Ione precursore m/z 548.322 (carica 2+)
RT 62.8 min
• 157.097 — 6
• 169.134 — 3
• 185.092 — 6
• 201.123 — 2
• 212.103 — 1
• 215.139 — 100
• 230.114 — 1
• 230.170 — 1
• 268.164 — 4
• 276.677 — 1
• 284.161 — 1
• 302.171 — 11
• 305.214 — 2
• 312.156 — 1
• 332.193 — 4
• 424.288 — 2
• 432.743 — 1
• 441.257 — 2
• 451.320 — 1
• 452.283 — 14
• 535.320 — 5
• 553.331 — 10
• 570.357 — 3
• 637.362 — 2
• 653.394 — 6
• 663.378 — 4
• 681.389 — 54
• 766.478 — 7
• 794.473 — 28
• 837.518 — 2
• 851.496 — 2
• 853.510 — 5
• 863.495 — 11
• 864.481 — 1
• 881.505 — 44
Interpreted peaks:
internal SP-CO: 157.097
internal SP: 185.092
internal IS: 201.123
internal TQ-H2O: 212.103
y(2): 215.139
internal TQ: 230.114
y(3)-H2O: 284.161
y(3): 302.171
whole tag: 305.214
a(1): 424.288
b(1): 452.283
b(2)-H2O: 535.320
b(2): 553.331
a(3): 653.394
b(3)-H2O: 663.378
b(3): 681.389
a(4): 766.478
b(4): 794.473
a(5): 853.510
b(5)-H2O: 863.495
b(5)-NH3: 864.481
b(5): 881.505
Proposed sequence: [TMTpro]-FTQISPV, confident
Elemental formula: C45[13C]7H83N9[15N]2O14
Monoisotopic mass: 1094.6297 Da
Share of listed intensity explained: 92%
Backbone bonds with an ion: 5 of 6
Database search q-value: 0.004
Source protein: Chitinase domain-containing protein 1 (Chid1, Q922Q9)
Position in protein: 103-109
Neutral mass: 1094.629 Da

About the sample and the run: The sample material stems from Mus musculus. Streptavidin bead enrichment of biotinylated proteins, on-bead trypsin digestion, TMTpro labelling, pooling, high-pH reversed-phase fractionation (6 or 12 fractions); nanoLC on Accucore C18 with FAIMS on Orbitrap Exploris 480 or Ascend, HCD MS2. Experimental condition: extract: streptavidin-enriched biotinylated proteins; fraction: fraction 7. The digest was prepared with trypsin. How were the ions fragmented? By HCD.